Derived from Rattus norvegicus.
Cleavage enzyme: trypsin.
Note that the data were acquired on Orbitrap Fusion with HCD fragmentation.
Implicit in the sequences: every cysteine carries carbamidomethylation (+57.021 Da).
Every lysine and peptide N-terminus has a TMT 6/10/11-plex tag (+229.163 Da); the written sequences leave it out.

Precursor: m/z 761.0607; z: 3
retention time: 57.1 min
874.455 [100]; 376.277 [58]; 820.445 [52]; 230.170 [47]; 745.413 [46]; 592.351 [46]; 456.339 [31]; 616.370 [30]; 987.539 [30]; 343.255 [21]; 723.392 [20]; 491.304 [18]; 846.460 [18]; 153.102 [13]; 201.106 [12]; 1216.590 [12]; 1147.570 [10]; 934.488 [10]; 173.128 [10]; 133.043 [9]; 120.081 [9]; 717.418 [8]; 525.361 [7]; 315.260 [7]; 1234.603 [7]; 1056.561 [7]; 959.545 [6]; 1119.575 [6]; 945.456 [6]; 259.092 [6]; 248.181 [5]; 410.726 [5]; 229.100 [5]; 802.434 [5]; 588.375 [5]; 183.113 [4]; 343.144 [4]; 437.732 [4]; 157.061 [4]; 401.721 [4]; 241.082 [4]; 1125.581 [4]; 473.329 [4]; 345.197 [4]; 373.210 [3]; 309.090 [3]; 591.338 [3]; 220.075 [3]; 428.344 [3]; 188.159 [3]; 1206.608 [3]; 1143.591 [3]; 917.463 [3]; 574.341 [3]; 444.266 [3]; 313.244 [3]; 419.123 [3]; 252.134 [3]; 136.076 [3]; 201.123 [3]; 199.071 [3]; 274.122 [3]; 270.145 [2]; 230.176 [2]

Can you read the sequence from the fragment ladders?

Precursor m/z 761.0607, charge 3+, neutral mass 2280.160 Da.

y ions read from the C-terminal end; the starting point is water plus a proton (19.018):
y1 376.277: +357.259 = K(+229.16)
y2 491.304: +115.027 = D
y3 592.351: +101.047 = T
y4 723.392: +131.041 = M
y5 820.445: +97.053 = P
y6 934.488: +114.043 = N
MH+ minus the last y ion: 1346.68 = a gap (residues unknown)

b series, read from the N-terminus, starting from a proton (1.007):
b1 343.255: +342.248 = L/I with the terminal +229.16
b2 456.339: +113.084 = L/I
b3 616.370: +160.031 = C(+57.02)
b4 745.413: +129.043 = E
b5 874.455: +129.042 = E
b6 987.539: +113.084 = L/I
b7 1147.570: +160.031 = C(+57.02)
b8 1234.603: +87.033 = S

The complement of y 934.488 lies 113.08 from b 1234.603: L/I

matched_peptide = LLCEELCSLNPMTDK; calculated_mass = 2280.157 Da. Note that the steps do not separate L from I.

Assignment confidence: 0.99
Marked peaks:
* 874.455 = b5
* 376.277 = y1
* 820.445 = y5
* 230.170 = intact tag
* 745.413 = b4
* 592.351 = y3
* 456.339 = b2
* 616.370 = b3
* 987.539 = b6
* 343.255 = b1
* 723.392 = y4
* 491.304 = y2
* 846.460 = a5
* 201.106 = internal PM-28
* 1216.590 = b8-18
* 1147.570 = b7
* 934.488 = y6
* 173.128 = internal SL-28
* 133.043 = C(cam) immonium
* 717.418 = a4
* 315.260 = a1
* 1234.603 = b8
* 959.545 = a6
* 1119.575 = a7
* 259.092 = internal EE
* 410.726 = y5^2
* 229.100 = internal PM
* 802.434 = y5-18
* 588.375 = a3
* 183.113 = internal SL-18
* 343.144 = internal NPM
* 401.721 = y5-18^2
* 241.082 = internal EE-18
* 428.344 = a2
* 1206.608 = a8
* 917.463 = y6-17
* 574.341 = y3-18
* 419.123 = internal CEE
* 201.123 = internal SL
* 274.122 = internal LC